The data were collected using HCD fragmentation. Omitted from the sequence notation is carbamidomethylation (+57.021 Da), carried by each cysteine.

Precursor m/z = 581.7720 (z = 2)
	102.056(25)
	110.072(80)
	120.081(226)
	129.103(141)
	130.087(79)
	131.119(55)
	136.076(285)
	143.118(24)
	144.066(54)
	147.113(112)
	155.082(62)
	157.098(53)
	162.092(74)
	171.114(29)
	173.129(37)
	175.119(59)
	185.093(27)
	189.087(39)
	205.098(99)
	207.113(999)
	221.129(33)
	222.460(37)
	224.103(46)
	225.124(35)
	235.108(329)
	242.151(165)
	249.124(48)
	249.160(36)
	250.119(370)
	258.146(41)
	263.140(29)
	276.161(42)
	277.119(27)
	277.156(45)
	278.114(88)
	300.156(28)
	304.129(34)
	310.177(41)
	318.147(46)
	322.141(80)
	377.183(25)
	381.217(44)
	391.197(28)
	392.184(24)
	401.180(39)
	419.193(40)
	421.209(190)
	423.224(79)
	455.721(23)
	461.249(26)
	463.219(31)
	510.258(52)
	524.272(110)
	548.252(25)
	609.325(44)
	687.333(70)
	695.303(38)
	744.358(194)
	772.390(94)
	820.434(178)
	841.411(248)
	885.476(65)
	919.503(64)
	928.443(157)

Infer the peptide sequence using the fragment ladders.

The 2+ precursor at m/z 581.7720 corresponds to a neutral mass of 1161.529 Da.

y ions, from the C-terminus, starting at water plus a proton (19.018):
y1 147.113: +128.095 = K
y3 423.224: +276.111 = a mass that would fit E + F
y4 524.272: +101.048 = T
y5 687.333: +163.061 = Y
y6 744.358: +57.025 = G
y7 841.411: +97.053 = P
y8 928.443: +87.032 = S
Last y ion to whole peptide (MH+): 234.09 = a mass that would fit A + Y, or F + S, or H + P

b series (read from the N-terminus; start 1.007, a proton):
b2 235.108: +234.101 = a mass that would fit A + Y, or F + S, or H + P
b3 322.141: +87.033 = S
b4 419.193: +97.052 = P

That gives <234.101>SPGYT<276.111>K; these steps do not settle the rest.

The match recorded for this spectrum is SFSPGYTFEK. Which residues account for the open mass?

234.101: SF, 234.100 by calculation
276.111: FE, 276.111 by calculation
Peptide mass: 1161.534 Da (calculated).

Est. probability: 99%
Explained peaks: 102.06 imm(E); 120.08 imm(F); 129.10 y1-H2O; 130.09 y1-NH3; 136.08 imm(Y); 147.11 y1; 155.08 internal PG; 157.10 internal SP-CO; 185.09 internal SP; 207.11 a2; 221.13 internal TF-CO; 235.11 b2; 249.12 internal TF; 258.15 y2-H2O; 277.12 internal FE; 304.13 b3-H2O; 318.15 internal PGY; 322.14 b3; 391.20 a4; 401.18 b4-H2O; 419.19 b4; 421.21 y7 2+; 423.22 y3; 455.72 y8-H2O 2+; 524.27 y4; 687.33 y5; 695.30 internal PGYTFE; 744.36 y6; 841.41 y7; 928.44 y8